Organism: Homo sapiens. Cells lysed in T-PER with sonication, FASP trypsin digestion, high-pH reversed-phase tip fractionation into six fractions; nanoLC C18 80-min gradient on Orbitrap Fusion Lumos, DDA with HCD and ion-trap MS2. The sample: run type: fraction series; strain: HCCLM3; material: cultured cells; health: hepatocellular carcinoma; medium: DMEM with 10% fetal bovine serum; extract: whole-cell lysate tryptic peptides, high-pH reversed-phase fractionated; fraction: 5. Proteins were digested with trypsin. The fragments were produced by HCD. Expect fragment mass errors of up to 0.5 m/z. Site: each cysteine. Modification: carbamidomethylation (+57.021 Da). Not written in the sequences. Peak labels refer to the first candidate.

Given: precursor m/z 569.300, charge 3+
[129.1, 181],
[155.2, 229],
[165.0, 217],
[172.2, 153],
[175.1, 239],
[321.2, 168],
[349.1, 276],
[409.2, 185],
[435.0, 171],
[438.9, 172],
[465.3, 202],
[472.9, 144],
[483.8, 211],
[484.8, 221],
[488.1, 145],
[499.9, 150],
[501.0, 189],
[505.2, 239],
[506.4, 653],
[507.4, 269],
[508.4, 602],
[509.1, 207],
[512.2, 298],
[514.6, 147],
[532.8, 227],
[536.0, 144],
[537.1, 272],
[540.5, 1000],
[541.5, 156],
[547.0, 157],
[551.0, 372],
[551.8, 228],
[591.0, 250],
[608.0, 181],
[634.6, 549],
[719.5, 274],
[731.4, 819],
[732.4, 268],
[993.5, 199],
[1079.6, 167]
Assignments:
| m/z | ion |
|---|---|
| 540.5 | y10^2+ |
| 731.4 | y6 |
| 506.4 | y4 |
| 508.4 | b7-H2O |
| 634.6 | y5 or y12^2+ |
| 719.5 | y14^2+ |
| 537.1 | b13^2+ |
| 507.4 | y4 iso1 |
| 732.4 | y6 iso1 |
| 591.0 | y11^2+ |
| 175.1 | y1 |
| 409.2 | y3 |
| 435.0 | y7^2+ |
| 1079.6 | y10 |
| 172.2 | b3 |
Interpretation: GGGPGLSTPGGHPKPPHR, very strong
Molecular formula: C74H116N26O21; Calculated mass: 1704.8808 Da; Cleavages seen: 10 of 17; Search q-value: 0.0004; Source protein: Splicing factor, proline- and glutamine-rich (SFPQ, P23246); Neutral mass: 1704.878 Da